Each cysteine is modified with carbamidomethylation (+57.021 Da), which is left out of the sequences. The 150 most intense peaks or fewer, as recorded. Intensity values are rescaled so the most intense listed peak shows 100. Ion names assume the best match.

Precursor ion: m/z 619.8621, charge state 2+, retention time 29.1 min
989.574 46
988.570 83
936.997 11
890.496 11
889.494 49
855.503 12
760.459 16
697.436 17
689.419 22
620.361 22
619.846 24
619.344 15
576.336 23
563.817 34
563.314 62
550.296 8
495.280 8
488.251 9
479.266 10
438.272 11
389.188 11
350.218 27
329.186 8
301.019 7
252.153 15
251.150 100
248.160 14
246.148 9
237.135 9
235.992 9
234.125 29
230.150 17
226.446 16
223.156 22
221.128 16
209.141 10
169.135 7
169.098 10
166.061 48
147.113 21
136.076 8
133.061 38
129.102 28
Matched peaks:
mz,ion
147.113,y1
248.160,y2
576.336,y6
689.419,y7
760.459,y8
889.494,y9
988.570,y10
563.314,y11 2+
251.150,b2
350.218,b3
479.266,b4
550.296,b5
129.102,y1-H2O
230.150,y2-H2O
223.156,a2
209.141,internal-HV-CO
237.135,internal-HV
252.153,b2 isotope
563.817,y11 2+ isotope
890.496,y9 isotope
989.574,y10 isotope
Candidate: IHVEALGGTLTK (90%)
Modified residues: none
Formula: C55H95N15O17
Error: +5.3 ppm
Neutral mass: 1237.710 Da
Residues whose order the peaks leave open: G7-L10

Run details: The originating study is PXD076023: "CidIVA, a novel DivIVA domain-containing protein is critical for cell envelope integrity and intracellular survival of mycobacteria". Experimental condition: organism: Mycobacterium smegmatis; material: cell lysate immunoprecipitate; treatment: anti-FLAG pull-down; time: 12 h growth. The digesting enzyme was trypsin. The fragmentation method was HCD, and the measurements were made on orbitrap.